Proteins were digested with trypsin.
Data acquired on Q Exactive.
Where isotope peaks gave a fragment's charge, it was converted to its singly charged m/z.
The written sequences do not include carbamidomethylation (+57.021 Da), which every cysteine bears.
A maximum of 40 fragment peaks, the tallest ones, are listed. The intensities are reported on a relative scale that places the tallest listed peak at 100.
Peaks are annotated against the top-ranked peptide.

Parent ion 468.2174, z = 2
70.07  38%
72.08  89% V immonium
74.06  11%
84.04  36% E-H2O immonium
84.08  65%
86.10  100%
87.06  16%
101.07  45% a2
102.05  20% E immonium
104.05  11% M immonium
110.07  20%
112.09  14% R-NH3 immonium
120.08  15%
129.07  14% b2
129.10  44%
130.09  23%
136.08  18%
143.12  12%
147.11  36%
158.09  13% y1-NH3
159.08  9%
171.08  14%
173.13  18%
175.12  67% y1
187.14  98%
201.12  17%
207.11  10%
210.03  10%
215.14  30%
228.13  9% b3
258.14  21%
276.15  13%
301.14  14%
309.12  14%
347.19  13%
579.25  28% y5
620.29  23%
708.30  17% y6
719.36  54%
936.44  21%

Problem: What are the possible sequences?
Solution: GAVEAMSDR
Assignment confidence: 98%

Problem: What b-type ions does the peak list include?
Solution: b2 and b3.